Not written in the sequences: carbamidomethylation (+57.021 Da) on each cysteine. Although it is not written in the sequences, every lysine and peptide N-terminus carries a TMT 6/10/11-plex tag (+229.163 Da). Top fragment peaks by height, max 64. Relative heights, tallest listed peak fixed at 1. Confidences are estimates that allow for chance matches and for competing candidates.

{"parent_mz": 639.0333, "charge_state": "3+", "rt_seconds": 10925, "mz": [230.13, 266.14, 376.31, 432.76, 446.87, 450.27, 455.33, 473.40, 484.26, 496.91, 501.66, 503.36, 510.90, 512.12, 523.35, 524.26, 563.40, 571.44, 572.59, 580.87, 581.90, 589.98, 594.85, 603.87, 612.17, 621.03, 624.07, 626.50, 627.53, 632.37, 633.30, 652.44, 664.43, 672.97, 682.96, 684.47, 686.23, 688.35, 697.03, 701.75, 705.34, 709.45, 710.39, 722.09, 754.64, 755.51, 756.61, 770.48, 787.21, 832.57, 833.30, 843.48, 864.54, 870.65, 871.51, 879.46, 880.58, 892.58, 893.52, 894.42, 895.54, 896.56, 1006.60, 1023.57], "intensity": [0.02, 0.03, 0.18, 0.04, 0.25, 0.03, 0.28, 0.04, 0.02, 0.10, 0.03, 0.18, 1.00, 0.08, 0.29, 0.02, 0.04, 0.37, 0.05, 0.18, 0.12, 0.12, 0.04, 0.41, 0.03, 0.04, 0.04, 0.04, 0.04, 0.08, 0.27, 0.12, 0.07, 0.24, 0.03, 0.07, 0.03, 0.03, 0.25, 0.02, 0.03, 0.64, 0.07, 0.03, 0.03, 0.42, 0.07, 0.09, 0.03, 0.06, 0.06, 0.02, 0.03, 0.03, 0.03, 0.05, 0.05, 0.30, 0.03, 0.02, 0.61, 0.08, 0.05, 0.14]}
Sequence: ILDLAHQWGEFK, very strong, 99%
Mods: only the fixed ones
Chemical formula: C85[13C]8H141N19[15N]2O22
Calculated monoisotopic mass: 1914.0769 Da
Precursor error: +0.6 ppm
Intensity explained: 77%
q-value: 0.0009
From protein: Branched-chain-amino-acid aminotransferase, cytosolic (BCAT1, P54687)
Protein positions: 294-305
Neutral mass: 1914.078 Da
Stretches of unproven order: I1-D3
Peak identities: 376.31 = y1 | 446.87 = b6²⁺ | 503.36 = y6-H2O²⁺ | 510.90 = b7²⁺ | 523.35 = y2 | 524.26 = y2+i | 571.44 = b3 | 572.59 = b3+i | 580.87 = y7²⁺ | 603.87 = b8²⁺ | 632.37 = b9²⁺ | 633.30 = precursor-H2O³⁺ | 652.44 = y3 | 672.97 = y9²⁺ | 684.47 = b4 | 697.03 = b10²⁺ | 709.45 = y4 | 710.39 = y4+i | 755.51 = b5 | 756.61 = b5+i | 770.48 = b11²⁺ | 892.58 = b6 | 893.52 = b6+i | 895.54 = y5 | 896.56 = y5+i | 1023.57 = y6

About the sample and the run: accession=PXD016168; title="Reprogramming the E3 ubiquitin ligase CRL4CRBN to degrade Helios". Origin (species): Homo sapiens. The sample: run type: fraction series; strain: Jurkat; material: cells; health: T-cell acute lymphoblastic leukemia cell line; time: 4 hours; tmt channels: vehicle (DMSO) x3, ALV1 1 µM, ALV2 1 µM; fraction: 22. The enzyme used for digestion was trypsin. Instrument used: Orbitrap Fusion Lumos. Fragmentation used: CID. Low-resolution MS/MS; allow 0.5 m/z on fragment masses.